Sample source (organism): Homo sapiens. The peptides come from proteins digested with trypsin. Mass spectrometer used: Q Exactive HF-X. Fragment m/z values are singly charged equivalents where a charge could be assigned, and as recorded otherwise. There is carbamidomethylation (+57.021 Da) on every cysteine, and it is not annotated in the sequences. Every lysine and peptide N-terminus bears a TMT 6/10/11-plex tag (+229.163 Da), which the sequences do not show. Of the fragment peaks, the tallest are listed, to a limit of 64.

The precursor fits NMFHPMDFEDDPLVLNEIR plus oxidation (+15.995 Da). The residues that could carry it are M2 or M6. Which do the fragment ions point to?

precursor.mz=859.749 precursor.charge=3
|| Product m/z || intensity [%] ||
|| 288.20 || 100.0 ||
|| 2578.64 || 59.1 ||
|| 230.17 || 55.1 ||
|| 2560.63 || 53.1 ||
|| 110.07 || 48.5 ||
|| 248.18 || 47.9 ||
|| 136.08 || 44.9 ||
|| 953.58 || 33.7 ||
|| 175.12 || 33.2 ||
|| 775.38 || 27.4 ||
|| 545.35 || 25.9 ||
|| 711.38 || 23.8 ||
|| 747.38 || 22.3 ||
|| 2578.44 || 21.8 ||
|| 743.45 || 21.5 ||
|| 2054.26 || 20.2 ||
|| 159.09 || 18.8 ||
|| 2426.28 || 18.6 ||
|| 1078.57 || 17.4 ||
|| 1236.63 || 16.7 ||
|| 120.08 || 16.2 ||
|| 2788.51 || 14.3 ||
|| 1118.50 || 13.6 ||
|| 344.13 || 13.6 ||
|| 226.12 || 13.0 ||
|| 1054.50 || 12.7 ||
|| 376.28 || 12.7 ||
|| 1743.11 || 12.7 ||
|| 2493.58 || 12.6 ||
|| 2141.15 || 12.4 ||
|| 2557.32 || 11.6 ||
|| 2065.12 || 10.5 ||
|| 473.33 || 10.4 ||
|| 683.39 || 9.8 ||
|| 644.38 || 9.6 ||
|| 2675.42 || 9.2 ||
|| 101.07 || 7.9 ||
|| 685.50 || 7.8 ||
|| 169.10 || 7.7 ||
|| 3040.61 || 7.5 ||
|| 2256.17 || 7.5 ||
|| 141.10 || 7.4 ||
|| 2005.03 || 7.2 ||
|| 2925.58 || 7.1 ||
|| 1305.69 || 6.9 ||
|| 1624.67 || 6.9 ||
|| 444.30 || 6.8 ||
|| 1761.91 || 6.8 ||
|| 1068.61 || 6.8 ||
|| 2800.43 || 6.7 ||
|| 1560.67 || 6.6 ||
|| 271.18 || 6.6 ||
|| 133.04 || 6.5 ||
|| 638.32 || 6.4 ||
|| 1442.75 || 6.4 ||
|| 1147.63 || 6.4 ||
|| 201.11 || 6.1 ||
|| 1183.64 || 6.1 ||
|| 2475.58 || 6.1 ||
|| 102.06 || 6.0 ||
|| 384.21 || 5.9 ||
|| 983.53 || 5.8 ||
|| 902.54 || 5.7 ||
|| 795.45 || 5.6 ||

When tested against b3 at 638.32 and b4 at 775.38, the placement at M2 holds and the placement at M6 does not. The site is M2, that is, NM(+15.99)FHPMDFEDDPLVLNEIR.

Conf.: firm
Fragment assignments: immonium E = 102.06, immonium H = 110.07, immonium F = 120.08, y1 = 175.12, tag ion = 230.17, y2-NH3 = 271.18, y2 = 288.20, internal PMD = 344.13, b3 = 638.32, y5 = 644.38, b4-CH4SO = 711.38, a4 = 747.38, b4 = 775.38, y8 = 953.58, b7-CH4SO = 1054.50, y9 = 1068.61, b7 = 1118.50, y10 = 1183.64, b11-CH4SO = 1560.67, b11 = 1624.67